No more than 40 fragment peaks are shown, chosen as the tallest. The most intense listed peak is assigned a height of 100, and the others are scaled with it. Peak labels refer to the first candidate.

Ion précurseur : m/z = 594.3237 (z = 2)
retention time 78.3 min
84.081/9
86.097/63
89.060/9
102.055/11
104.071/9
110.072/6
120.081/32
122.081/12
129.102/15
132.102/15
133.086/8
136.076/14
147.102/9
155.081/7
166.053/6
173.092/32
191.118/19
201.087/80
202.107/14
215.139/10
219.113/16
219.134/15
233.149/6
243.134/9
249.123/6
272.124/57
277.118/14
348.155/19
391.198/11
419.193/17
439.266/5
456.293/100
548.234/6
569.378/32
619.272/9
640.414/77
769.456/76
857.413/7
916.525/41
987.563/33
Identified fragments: 456.293 y4+ | 201.087 b2+ | 640.414 y6+ | 769.456 y7+ | 86.097 imm. L/I | 272.124 b3+ | 916.525 y8+ | 987.563 y9+ | 569.378 y5+ | 120.081 imm. F | 173.092 a2+ | 191.118 internal-AF-CO | 348.155 internal-EAF | 419.193 b4+ | 219.113 internal-AF | 132.102 y1+ | 277.118 internal-FE | 391.198 a4+ | 102.055 imm. E | 619.272 b6+ | 249.123 internal-FE-CO | 548.234 b5+ | 439.266 y4-NH3+
Candidate peptides:
1. AEAFEAIPRAL [near certain]
Modified residues: none
Backbone bonds with an ion: 7 of 10
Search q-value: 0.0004
Residues the ladder does not order: A1-E2, P8-A10

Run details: Sample source (organism): Homo sapiens. Recorded for this sample: strain: HMy2.C1R transfected with HLA-B*40:02; material: B lymphoblastoid cells; extract: HLA class I-bound peptides (W6/32 immunoaffinity, acid elution). Measurement was carried out with no protease digestion. Acquired on Q Exactive with HCD.